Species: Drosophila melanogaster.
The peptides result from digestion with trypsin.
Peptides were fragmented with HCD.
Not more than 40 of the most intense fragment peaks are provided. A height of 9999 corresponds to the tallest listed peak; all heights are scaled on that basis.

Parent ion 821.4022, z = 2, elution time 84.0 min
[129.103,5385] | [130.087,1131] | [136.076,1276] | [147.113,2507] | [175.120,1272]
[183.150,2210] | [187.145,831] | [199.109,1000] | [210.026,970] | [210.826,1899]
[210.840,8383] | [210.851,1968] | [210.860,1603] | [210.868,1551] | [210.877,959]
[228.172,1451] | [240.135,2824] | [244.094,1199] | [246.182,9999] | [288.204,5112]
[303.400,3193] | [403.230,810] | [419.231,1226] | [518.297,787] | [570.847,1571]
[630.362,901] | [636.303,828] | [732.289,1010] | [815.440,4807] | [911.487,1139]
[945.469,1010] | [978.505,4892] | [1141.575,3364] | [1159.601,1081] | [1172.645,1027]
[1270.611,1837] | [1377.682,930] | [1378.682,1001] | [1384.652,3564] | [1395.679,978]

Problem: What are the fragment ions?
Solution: y(1)+ +R 175.120 | y(2)+ +L 288.204 | y(3)+ +D 403.230 | y(5)+ +LN 630.362 | y(7)+ +GQ 815.440 | y(8)+ +Y 978.505 | y(9)+ +Y 1141.575 | y(10)+ +E 1270.611 | y(11)+ +N 1384.652 | b(2)-H2O+ 240.135 | Y immonium 136.076

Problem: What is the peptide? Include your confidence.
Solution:
1) EKNEYYGQLNDLR (prob. 0.99)

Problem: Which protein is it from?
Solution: Isoform BABDB of Myosin heavy chain, muscle (Mhc, P05661-3), residues 1219 to 1231 (not unique: other genes encoding it, 1).

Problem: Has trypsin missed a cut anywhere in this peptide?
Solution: 1 altogether: after K2.